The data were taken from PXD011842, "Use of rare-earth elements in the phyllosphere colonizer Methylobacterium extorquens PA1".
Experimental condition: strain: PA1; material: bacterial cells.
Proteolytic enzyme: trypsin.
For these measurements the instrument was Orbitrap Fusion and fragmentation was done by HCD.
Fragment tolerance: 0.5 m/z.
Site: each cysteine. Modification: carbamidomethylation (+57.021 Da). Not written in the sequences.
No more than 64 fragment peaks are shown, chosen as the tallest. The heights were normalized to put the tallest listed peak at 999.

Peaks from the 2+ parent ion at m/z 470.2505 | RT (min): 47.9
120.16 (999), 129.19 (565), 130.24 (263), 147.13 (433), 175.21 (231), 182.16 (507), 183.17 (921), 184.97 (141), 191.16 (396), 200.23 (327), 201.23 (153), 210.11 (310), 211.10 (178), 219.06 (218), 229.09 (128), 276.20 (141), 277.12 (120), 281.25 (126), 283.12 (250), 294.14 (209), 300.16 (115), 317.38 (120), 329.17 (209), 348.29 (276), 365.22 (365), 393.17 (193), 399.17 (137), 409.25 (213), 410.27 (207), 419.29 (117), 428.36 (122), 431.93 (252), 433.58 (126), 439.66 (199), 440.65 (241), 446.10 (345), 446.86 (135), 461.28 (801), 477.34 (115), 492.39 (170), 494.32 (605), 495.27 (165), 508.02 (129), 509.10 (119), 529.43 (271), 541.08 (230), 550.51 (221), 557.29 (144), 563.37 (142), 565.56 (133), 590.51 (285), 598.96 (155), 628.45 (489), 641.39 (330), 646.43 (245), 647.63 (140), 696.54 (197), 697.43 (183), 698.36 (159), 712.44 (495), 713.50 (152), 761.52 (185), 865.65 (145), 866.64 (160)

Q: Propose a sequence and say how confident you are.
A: QVAFEAFK
P(correct): 0.99

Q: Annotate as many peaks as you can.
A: F immonium = 120.16; y1-H2O = 129.19; y1 = 147.13; a2 = 200.23; b2-H2O = 210.11; y2-H2O = 276.20; b3-H2O = 281.25; y2 = 294.14; y3-NH3 = 348.29; y3 = 365.22; b4-H2O = 428.36; precursor-H2O++ = 461.28; y4 = 494.32; y4 isotope = 495.27; b5-H2O = 557.29; y5 = 641.39; b6 = 646.43; y6 = 712.44; y6 isotope = 713.50

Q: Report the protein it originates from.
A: Solute-binding protein family 5 domain-containing protein (BK022_12290, A0A1S1P0C4), residues 282 to 289; it is shared, with other genes numbering 2.

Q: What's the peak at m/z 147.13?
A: Peak at m/z 147.13, assigned y1: the last residue (K), charge 1+.

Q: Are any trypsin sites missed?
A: No.